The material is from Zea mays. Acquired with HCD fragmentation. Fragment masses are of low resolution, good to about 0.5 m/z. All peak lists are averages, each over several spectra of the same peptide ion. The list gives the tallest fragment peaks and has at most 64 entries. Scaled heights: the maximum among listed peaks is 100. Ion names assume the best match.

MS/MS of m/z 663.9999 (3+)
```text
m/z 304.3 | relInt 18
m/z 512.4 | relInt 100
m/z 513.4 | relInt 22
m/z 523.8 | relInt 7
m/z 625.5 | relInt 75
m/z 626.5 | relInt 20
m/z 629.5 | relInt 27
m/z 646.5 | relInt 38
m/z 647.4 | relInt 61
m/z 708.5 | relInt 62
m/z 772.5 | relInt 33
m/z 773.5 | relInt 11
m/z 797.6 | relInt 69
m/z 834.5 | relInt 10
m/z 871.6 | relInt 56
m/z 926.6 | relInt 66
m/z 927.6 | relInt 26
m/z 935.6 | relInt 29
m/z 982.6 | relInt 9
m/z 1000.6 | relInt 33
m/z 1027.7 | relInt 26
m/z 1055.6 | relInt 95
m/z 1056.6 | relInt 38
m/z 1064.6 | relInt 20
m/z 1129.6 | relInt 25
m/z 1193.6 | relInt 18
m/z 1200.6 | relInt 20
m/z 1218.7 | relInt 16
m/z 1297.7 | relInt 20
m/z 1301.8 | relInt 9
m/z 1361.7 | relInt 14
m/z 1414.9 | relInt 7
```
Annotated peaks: 304.3 y2 +ER; 512.4 y4 +HA; 625.5 y5 +I; 772.5 y6 +M(+15.99); 935.6 y7 +Y; 1064.6 y8 +E; 1193.6 y9 +E; 1361.7 y11 +PA; 629.5 b5; 797.6 b7 +PA; 926.6 b8 +E; 1055.6 b9 +E; 1218.7 b10 +Y; 523.8 y8-H2O++; 708.5 b6-H2O; 1200.6 b10-H2O; 1027.7 a9; 513.4 y4 isotope; 626.5 y5 isotope; 773.5 y6 isotope; 927.6 b8 isotope; 1056.6 b9 isotope
Potential peptides:
* RVIYPPAEEYM(+15.99)IHAER: 99%
Modified residues: oxidation on M11 | Chemical formula: C89H136N24O26S | Share of listed intensity explained: 75% | Cleavages seen: 8 of 15 | Order not shown by the fragments: R1-P5, P6-A7, H13-A14, E15-R16